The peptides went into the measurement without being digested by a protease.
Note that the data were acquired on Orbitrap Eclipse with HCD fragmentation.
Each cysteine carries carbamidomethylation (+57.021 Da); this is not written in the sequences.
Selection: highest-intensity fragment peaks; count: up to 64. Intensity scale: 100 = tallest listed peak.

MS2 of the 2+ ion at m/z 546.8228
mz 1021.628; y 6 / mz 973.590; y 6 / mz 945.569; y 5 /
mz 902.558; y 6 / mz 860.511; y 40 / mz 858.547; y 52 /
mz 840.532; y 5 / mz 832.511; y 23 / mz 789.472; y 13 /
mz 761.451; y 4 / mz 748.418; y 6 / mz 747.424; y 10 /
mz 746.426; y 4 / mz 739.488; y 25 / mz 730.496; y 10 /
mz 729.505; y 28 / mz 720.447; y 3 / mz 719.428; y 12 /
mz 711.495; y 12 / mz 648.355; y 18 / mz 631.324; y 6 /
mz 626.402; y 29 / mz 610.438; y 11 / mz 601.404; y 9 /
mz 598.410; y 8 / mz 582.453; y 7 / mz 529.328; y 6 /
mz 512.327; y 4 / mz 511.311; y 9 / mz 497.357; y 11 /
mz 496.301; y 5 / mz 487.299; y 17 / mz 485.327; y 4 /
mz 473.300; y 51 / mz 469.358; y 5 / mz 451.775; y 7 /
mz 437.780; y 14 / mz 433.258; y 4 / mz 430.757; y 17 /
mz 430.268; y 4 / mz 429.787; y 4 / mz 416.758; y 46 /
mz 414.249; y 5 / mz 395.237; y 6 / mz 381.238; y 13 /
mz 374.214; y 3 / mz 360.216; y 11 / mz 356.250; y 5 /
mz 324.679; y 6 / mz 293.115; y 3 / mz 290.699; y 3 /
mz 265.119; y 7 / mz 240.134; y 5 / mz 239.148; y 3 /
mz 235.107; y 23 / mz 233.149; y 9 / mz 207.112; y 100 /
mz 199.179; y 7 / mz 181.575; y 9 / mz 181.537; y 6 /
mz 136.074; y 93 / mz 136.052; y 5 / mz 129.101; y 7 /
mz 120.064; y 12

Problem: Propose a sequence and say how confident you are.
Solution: AYEKRVLIT
Est. probability: 0.99

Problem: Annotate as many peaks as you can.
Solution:
  120.064 y1
  136.074 Imm-Y
  207.112 a2
  233.149 y2
  235.107 b2
  265.119 int. YE-CO
  293.115 int. YE
  324.679 b5 2+
  356.250 y6-H2O 2+
  374.214 b6 2+
  414.249 int. EKR
  430.757 b7 2+
  487.299 b8 2+
  497.357 int. KRVL
  511.311 y8 2+
  601.404 y5
  631.324 b5-NH3
  648.355 b5
  711.495 y6-H2O
  719.428 a6
  729.505 y6
  747.424 b6
  832.511 a7
  840.532 y7-H2O
  858.547 y7
  860.511 b7
  973.590 b8
  1021.628 y8

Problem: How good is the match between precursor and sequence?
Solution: A theoretical m/z of 546.8242 puts the error at -2.6 ppm.

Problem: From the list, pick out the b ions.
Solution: b2, b5, b6, b7 and b8.

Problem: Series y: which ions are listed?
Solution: y1, y2, y5, y6, y7 and y8.

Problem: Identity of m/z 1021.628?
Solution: The ion at m/z 1021.628 is y8, corresponding to the last 8 residues (YEKRVLIT), charge 1+.